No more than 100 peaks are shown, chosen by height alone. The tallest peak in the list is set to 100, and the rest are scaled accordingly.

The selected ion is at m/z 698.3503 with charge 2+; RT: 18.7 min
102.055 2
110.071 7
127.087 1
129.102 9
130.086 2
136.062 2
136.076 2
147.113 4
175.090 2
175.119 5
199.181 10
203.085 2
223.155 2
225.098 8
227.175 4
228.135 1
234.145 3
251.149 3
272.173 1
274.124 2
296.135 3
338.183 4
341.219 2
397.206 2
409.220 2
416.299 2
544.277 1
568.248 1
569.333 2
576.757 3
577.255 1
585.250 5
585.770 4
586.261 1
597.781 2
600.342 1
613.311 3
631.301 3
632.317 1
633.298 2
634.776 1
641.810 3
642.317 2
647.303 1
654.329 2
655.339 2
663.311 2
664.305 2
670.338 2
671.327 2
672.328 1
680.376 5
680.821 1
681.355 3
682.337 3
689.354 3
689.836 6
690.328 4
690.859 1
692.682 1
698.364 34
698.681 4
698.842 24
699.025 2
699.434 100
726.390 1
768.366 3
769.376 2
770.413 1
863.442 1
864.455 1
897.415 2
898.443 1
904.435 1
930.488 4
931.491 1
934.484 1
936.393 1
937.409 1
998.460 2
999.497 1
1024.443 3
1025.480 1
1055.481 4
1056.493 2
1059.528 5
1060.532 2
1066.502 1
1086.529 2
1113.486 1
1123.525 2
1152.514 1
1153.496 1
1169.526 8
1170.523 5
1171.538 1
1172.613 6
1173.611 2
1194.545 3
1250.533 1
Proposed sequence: LLNGTEHSFYSK
Confidence: 0.99
Alternative assignments: none in contention
Mods: none | Explained intensity: 25% | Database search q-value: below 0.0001 | From protein: Glycerol-3-phosphate acyltransferase (plsY, B2UQ95) | Protein positions: 200-211 | Protein's organism: Akkermansia muciniphila | Observed mass: 1394.686 Da | Residues the ladder does not order: none
Interpreted peaks:
- y(1), 147.113
- y(2), 234.145
- y(3), 397.206
- y(4), 544.277
- y(5), 631.301
- y(6), 768.366
- y(7), 897.415
- y(8), 998.460
- y(9), 1055.481
- y(10), 1169.526
- y(11)^2, 641.810
- b(2), 227.175
- b(3), 341.219
- b(9), 999.497
- y(1)-H2O, 129.102
- y(1)-NH3, 130.086
- y(10)-NH3, 1152.514
- y(10)-NH3^2, 576.757
- y(11)-NH3^2, 633.298
- a(2), 199.181
- p-H2O^2, 689.354
- p-NH3^2, 689.836
- immonium E, 102.055
- immonium H, 110.071
- immonium Y, 136.076
- y(10)-NH3^2 isotope, 577.255
- y(11)^2 isotope, 642.317
- y(9) isotope, 1056.493
- y(10) isotope, 1170.523
Another precursor seems to contribute: RAAAVATEQEMAAKTQEMR [z=3] - y(1) 175.119, y(5) 664.305, b(8) 770.413, y(7) 863.442, y(8) 934.484

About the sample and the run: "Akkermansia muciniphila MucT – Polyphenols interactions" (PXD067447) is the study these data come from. The sample originates from Akkermansia muciniphila ATCC BAA-835. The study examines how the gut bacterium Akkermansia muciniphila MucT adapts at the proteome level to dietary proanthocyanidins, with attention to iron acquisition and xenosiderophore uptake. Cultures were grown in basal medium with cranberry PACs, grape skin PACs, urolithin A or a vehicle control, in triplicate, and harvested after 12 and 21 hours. Recorded for this sample: strain: MucT (ATCC BAA-835); material: cells; medium: basal medium; treatment: vehicle control; time: 12 h. Proteins were subjected to digestion with trypsin. Data were collected with HCD fragmentation on Orbitrap Exploris 480.